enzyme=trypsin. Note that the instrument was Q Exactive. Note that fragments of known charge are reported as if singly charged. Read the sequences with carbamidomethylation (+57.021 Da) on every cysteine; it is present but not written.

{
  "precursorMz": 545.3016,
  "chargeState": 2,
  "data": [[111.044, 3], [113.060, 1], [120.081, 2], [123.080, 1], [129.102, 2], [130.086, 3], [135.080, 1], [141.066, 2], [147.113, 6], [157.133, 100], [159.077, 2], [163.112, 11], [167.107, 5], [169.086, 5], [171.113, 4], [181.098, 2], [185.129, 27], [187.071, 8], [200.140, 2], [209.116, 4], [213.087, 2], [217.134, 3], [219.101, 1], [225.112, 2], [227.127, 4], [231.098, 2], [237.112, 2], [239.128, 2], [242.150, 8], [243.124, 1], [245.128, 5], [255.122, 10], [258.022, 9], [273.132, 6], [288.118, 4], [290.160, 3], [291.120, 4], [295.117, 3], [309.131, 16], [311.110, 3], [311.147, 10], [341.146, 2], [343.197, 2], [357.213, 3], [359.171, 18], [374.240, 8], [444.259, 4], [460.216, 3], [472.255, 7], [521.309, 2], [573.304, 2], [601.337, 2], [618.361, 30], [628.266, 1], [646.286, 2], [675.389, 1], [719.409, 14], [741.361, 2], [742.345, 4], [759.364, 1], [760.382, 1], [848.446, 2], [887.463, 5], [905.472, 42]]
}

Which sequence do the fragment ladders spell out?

For precursor m/z 545.3016 and charge 2+: neutral mass 1088.589 Da.

Starting from water plus a proton (19.018), the y series reads from the C-terminus:
y1 147.113: +128.095 = K
y3 374.240: +227.127 = a gap that could be A + R, or L/I + N, or Q + V
y4 521.309: +147.069 = F
y5 618.361: +97.052 = P
y6 719.409: +101.048 = T
y7 848.446: +129.037 = E
y8 905.472: +57.026 = G
Taking the last y ion from MH+ leaves 184.12 = a gap that could be A + L/I

Start at 1.007 (a proton) and follow the b series from the N-terminus:
b2 185.129: +184.122 = a gap that could be A + L/I
b3 242.150: +57.021 = G

These steps get as far as {184.122}GETPF{227.127}K, leaving the gaps open.

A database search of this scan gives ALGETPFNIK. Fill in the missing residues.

184.122 Da is AL, whose residues add up to 184.121.
227.127 Da is NI, whose residues add up to 227.127.
Calculated mass 1088.587 Da; observed 1088.589 Da.

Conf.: 0.99
Peak labels: 147.113 = y1, 374.240 = y3, 521.309 = y4, 618.361 = y5, 719.409 = y6, 848.446 = y7, 905.472 = y8, 185.129 = b2, 242.150 = b3, 129.102 = y1-H2O, 130.086 = y1-NH3, 357.213 = y3-NH3, 601.337 = y5-NH3, 887.463 = y8-H2O, 157.133 = a2, 159.077 = internal-GE-CO, 171.113 = internal-LG, 187.071 = internal-GE, 213.087 = internal-ET-H2O, 217.134 = internal-PF-CO, 231.098 = internal-ET, 245.128 = internal-PF, 288.118 = internal-GET, 359.171 = internal-PFN, 460.216 = internal-TPFN, 472.255 = internal-PFNI, 120.081 = F immonium